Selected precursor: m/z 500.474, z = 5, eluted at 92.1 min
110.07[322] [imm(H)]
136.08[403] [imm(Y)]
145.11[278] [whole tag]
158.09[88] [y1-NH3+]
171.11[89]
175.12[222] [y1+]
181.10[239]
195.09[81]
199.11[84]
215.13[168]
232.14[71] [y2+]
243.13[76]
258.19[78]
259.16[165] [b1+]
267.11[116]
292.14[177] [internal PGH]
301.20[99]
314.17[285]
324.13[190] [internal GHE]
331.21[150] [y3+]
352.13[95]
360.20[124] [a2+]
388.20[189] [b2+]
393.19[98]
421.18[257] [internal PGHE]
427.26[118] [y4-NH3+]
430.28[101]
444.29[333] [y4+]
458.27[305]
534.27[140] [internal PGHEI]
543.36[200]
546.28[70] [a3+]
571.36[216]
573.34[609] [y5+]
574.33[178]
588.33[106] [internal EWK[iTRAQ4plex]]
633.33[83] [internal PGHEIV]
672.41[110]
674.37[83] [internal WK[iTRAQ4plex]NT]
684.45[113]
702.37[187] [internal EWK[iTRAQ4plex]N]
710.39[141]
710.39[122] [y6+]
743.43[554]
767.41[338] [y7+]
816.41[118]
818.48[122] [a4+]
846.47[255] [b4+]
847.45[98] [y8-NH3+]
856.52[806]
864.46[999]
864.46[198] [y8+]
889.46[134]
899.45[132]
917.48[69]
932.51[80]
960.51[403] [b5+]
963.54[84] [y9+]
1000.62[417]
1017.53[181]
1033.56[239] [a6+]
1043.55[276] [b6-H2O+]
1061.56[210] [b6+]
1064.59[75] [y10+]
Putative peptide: [iTRAQ4plex]-NEWK[iTRAQ4plex]NTLYPTVPGHEIVGR
Reliability: secure, 99%
Other possibilities: none close
Mods: an iTRAQ 4-plex tag on the N-terminus and an iTRAQ 4-plex tag on K4; Chemical formula: C108[13C]6H176N30[15N]2O31; Cleavages seen: 15 of 18; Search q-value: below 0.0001; Source protein: NAD(P)-dependent alcohol dehydrogenase (DN052_02750, A0A2W1K7R5); Position in protein: 50-68; Species: Acidithiobacillus ferrooxidans; Observed mass: 2497.334 Da; Order not shown by the fragments: W3-K4, L7-P9

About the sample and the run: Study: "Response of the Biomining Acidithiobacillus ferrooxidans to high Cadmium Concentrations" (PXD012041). Species of origin: Acidithiobacillus ferrooxidans ATCC 53993. Sample conditions: strain: ATCC 53993; material: cells; itraq mix: control (114), adapted to 100 mM CdSO4 (115), 60 min shock in 75 mM CdSO4 (116). Proteolytic enzyme: trypsin. Instrument: TripleTOF 5600.